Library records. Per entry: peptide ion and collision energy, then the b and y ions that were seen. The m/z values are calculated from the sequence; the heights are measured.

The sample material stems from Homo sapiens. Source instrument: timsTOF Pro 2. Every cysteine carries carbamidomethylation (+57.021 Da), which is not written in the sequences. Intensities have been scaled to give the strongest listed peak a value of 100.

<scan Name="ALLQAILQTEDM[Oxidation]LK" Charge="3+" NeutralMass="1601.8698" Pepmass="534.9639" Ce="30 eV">
<mz>426.271 497.308 522.259 610.392 651.302 752.349 851.535 880.408 1106.576</mz>
<relInt>93 28 69 100 47 39 64 66 58</relInt>
<annotation>"b4" "b5" "y4" "b6" "y5" "y6" "b8" "y7" "y9"</annotation>
</scan>

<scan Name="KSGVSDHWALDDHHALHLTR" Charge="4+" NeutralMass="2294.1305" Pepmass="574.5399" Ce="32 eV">
<mz>230.132 355.719 356.175 389.251 424.248 449.214 459.256 492.778 526.310 550.291 574.283 607.805 639.394 656.302 664.347 699.865 710.431 711.342 724.831 792.905 793.361 847.490 861.435 885.421 962.464 984.549 1099.576 1311.596</mz>
<relInt>50 28 58 54 20 68 48 14 49 100 40 41 65 52 23 48 89 43 55 45 57 35 42 48 24 26 31 24</relInt>
<annotation>"b5(2+)" "y6(2+)" "b7(2+)" "y3" "y7(2+)" "b8(2+)" "b5" "y8(2+)" "y4" "y9(2+)" "b6" "y10(2+)" "y5" "b12(2+)" "y11(2+)" "y12(2+)" "y6" "b7" "b13(2+)" "y13(2+)" "b14(2+)" "y7" "y14(2+)" "b16(2+)" "y16(2+)" "y8" "y9" "b12"</annotation>
</scan>

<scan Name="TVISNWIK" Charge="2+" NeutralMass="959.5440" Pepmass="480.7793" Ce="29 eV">
<mz>260.197 560.319 647.351 760.435 859.504</mz>
<relInt>38 29 82 100 40</relInt>
<annotation>"y2" "y4" "y5" "y6" "y7"</annotation>
</scan>

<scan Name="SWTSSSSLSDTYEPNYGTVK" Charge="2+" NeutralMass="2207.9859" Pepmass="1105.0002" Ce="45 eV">
<mz>404.250 462.198 778.409 836.378 907.452 923.411 1038.438 1302.548 1373.622</mz>
<relInt>56 40 100 45 81 67 21 45 50</relInt>
<annotation>"y4" "b4" "y7" "b8" "y8" "b9" "b10" "b12" "y12"</annotation>
</scan>

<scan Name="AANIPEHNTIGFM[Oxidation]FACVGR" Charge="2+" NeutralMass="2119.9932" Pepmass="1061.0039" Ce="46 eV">
<mz>370.208 562.277 596.304 709.345 856.380 948.453 1061.537 1118.559 1525.704</mz>
<relInt>78 98 100 44 55 74 82 49 60</relInt>
<annotation>"b4" "y5" "b6" "y6" "y7" "b9" "b10" "b11" "y13"</annotation>
</scan>

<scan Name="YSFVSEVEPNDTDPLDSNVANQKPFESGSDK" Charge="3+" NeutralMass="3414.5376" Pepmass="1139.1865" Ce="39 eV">
<mz>398.171 406.193 497.239 713.314 812.383 941.425 1238.067 1302.589 1352.123 1460.160</mz>
<relInt>47 71 100 57 37 44 100 61 58 58</relInt>
<annotation>"b3" "y4" "b4" "b6" "b7" "b8" "y23(2+)" "y24(2+)" "y25(2+)" "y27(2+)"</annotation>
</scan>

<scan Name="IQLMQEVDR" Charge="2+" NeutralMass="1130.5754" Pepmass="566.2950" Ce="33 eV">
<mz>242.150 355.234 389.214 486.274 518.257 646.315 777.356 890.440 1018.499</mz>
<relInt>19 35 24 24 28 17 83 100 19</relInt>
<annotation>"b2" "b3" "y3" "b4" "y4" "y5" "y6" "y7" "y8"</annotation>
</scan>

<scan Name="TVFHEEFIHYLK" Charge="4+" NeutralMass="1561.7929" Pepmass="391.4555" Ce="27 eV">
<mz>260.197 410.739 423.260 475.261 560.319 608.311 681.846 820.472 949.514 1078.557</mz>
<relInt>98 100 80 62 97 69 57 51 29 52</relInt>
<annotation>"y2" "y6(2+)" "y3" "y7(2+)" "y4" "y9(2+)" "y10(2+)" "y6" "y7" "y8"</annotation>
</scan>

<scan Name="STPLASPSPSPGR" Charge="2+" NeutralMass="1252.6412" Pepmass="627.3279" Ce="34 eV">
<mz>329.193 470.261 513.278 557.293 600.310 697.363 741.378 784.395 838.430 855.432 925.463 968.516 1065.569</mz>
<relInt>39 33 55 40 40 99 43 92 46 100 56 25 26</relInt>
<annotation>"y3" "b5" "y5" "b6" "y6" "y7" "b8" "y8" "b9" "y9" "b10" "y10" "y11"</annotation>
</scan>

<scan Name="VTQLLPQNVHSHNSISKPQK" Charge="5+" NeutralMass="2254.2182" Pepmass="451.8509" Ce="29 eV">
<mz>275.171 329.182 372.224 442.266 451.259 587.351 631.834 681.368 700.435 738.389 787.467 802.419 901.510 1038.569 1125.601</mz>
<relInt>87 45 86 56 100 94 15 38 44 72 42 76 30 51 48</relInt>
<annotation>"y2" "b3" "y3" "b4" "y8(2+)" "y5" "y11(2+)" "y12(2+)" "y6" "y13(2+)" "y7" "y14(2+)" "y8" "y9" "y10"</annotation>
</scan>